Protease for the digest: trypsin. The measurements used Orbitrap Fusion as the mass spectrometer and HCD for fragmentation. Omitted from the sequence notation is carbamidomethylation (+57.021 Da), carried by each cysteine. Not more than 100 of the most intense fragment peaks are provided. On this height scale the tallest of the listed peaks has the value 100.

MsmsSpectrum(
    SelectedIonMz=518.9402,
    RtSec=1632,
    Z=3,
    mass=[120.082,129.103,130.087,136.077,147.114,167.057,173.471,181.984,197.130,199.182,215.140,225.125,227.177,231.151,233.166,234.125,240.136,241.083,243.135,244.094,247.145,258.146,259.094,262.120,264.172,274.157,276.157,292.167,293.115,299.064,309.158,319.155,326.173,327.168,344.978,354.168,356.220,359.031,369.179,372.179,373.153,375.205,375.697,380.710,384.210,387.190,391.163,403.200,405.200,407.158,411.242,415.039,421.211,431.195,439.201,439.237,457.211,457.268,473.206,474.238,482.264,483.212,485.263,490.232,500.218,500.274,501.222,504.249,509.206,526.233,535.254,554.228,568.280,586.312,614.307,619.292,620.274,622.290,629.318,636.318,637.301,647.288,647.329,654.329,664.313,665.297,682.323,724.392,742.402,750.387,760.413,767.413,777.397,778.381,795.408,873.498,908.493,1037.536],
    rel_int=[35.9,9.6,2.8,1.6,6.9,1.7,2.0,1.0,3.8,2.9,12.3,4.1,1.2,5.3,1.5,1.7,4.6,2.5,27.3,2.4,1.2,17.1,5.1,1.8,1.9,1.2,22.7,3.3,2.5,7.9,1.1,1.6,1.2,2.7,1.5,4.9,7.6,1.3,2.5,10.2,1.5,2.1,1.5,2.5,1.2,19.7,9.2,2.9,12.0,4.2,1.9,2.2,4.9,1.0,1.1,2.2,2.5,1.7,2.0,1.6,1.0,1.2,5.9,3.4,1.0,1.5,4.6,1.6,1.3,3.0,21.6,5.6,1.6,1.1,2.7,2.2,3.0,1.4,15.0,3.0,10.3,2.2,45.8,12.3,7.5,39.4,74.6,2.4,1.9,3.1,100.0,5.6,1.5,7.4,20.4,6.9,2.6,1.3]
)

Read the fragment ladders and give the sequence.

With a charge of 3+, the precursor at m/z 518.9402 amounts to 1553.799 Da as a neutral molecule.

For the y series, read from the C-terminus and start from water plus a proton (19.018):
y1 147.114: +128.096 = K
y2 276.157: +129.043 = E
y3 405.200: +129.043 = E
y5 647.329: +242.129 = a gap, perhaps E + L/I, or K + N
y6 760.413: +113.084 = L/I
y7 873.498: +113.085 = L/I
From the last y ion to the intact peptide (MH+): 681.31 = an unassigned stretch

b series, read from the N-terminus, beginning at a proton (1.007):
b2 292.167: +291.160 = a gap, perhaps K + Y
b3 421.211: +129.044 = E
b4 535.254: +114.043 = N
b5 682.323: +147.069 = F
b6 795.408: +113.085 = L/I
b7 908.493: +113.085 = L/I
b8 1037.536: +129.043 = E

The complement of y 405.200 lies 113.08 from b 1037.536: L/I

Sequence with mass gaps: [291.160]ENFLLELEEK. I and L are not distinguished.

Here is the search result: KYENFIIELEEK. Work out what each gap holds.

291.160 = KY (calculated 291.158)
Total: 1553.798 Da calculated, 1553.799 Da from the precursor.

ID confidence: very strong
Marked peaks:
- y6, 760.413
- b5, 682.323
- y5, 647.329
- b5-NH3, 665.297
- Imm-F, 120.082
- int IE, 243.135
- y2, 276.157
- b4, 535.254
- b6, 795.408
- y3-H2O, 387.190
- y2-H2O, 258.146
- y5-H2O, 629.318
- a5, 654.329
- int IE-CO, 215.140
- y3, 405.200
- int ELE, 372.179
- y1-H2O, 129.103
- int ENF, 391.163
- int IIE, 356.220
- b5-H2O, 664.313
- b6-NH3, 778.381
- y1, 147.114
- y7, 873.498
- int IELE, 485.263
- int YENF, 554.228
- a6, 767.413
- int EE, 259.094
- b3, 421.211
- int ELE-H2O, 354.168
- int ELEE, 501.222
- int YEN, 407.158
- int IE-H2O, 225.125
- b2, 292.167
- int II-CO, 199.182
- b3-H2O, 403.200
- y1-NH3, 130.087
- b7, 908.493
- y6^2, 380.710
- int EE-H2O, 241.083
- int YE, 293.115
- int EN, 244.094
- int NFI, 375.205
- y6-H2O, 742.402
- a2, 264.172
- int NF, 262.120
- int NF-CO, 234.125
- Imm-Y, 136.077
- int ENFI, 504.249
- b6-H2O, 777.397
- int ENF-H2O, 373.153
- y4-H2O, 500.274
- b8, 1037.536
- b2-H2O, 274.157
- int II, 227.177